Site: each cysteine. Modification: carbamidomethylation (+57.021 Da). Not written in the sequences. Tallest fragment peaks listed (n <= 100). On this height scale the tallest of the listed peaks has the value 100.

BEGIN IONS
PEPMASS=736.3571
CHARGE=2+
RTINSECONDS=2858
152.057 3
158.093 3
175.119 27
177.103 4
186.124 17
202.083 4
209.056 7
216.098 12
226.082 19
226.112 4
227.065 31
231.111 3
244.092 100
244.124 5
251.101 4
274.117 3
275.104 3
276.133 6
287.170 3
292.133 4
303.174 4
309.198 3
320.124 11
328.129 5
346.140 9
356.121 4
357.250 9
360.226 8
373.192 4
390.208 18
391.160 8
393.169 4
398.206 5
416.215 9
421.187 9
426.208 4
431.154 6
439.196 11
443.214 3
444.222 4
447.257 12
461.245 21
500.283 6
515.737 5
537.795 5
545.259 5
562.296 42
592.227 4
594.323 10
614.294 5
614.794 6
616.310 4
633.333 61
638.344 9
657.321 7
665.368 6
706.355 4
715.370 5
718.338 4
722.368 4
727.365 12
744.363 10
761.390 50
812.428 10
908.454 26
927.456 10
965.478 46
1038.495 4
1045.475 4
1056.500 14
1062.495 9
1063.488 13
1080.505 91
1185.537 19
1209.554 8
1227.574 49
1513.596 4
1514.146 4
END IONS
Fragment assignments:
287.170: b(3)
360.226: y(4)
398.206: b(4)-H2O
416.215: b(4)
447.257: y(5)
545.259: b(5)
594.323: y(6)
657.321: y(12)++
665.368: y(7)
812.428: y(8)
927.456: y(9)
1038.495: y(10)-H2O
1056.500: y(10)
1185.537: y(11)
Sequence: TGKEEDFAFSGGVK, probability 90%
Modifications: none; Chemical formula: C65H98N16O23; Monoisotopic mass: 1470.6991 Da; Error: +0.4 ppm; Intensity explained: 12%; Bonds covered: 9 of 13; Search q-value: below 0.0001; From protein: DNA gyrase subunit B (gyrB, Q1LSI7); Location: 238-251; Taxon: Cupriavidus metallidurans; Neutral mass: 1470.700 Da; Residues the ladder does not order: T1-G2, G11-K14

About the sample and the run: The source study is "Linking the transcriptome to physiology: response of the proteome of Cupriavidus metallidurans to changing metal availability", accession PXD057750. Material from Cupriavidus metallidurans CH34 was analysed. Enzyme: trypsin. Which instrument and fragmentation? Orbitrap Exploris 480 and HCD.